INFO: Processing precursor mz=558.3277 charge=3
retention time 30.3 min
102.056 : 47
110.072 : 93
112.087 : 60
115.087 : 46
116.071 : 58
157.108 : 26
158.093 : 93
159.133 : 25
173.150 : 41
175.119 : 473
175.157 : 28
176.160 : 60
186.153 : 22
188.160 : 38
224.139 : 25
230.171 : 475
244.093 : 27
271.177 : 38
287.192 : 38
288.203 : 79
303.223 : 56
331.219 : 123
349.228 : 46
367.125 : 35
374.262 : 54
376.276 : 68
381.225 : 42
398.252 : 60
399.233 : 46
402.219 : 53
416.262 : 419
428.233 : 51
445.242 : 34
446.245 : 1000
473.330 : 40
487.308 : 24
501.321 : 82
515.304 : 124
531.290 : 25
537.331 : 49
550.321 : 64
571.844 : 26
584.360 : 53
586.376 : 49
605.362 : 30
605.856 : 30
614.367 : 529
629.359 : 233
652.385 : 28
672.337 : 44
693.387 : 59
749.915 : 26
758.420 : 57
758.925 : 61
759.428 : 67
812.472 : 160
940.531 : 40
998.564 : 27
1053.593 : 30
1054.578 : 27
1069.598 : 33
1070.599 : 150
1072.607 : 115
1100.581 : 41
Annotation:
175.119  y1
288.203  y2
416.262  y3
531.290  y4
501.321  y6 2+
614.367  y8 2+
331.219  b1
446.245  b2
672.337  b4
515.304  b5 2+
571.844  b6 2+
629.359  b7 2+
693.387  b8 2+
157.108  y1-H2O
158.093  y1-NH3
271.177  y2-NH3
398.252  y3-H2O
399.233  y3-NH3
605.362  y8-H2O 2+
605.856  y8-NH3 2+
428.233  b2-H2O
303.223  a1
244.093  internal DQ
487.308  internal EK[+229.1629]
584.360  internal PEK[+229.1629]
586.376  internal K[+229.1629]LD
812.472  internal PEK[+229.1629]LD
940.531  internal PEK[+229.1629]LDQ
102.056  imm E
112.087  imm R-NH3
230.171  cleaved tag
Best match: [+229.1629]-TDPEK[+229.1629]LDQIR (confident)
Modified residues: a TMT 6/10/11-plex tag on the N-terminus and a TMT 6/10/11-plex tag on K5 | Theoretical neutral mass: 1671.9561 Da | Error: +3.1 ppm | Matched intensity: 74% | Bond coverage: 8 of 9 | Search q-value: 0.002 | Protein match: T-complex protein 1 subunit alpha (Tcp1, P11983) | Neutral mass: 1671.961 Da | Termini: one end was not made by the enzyme

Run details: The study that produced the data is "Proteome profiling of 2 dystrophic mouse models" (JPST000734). Sample organism: Mus musculus. The protease here was trypsin. Setup: Q Exactive, HCD.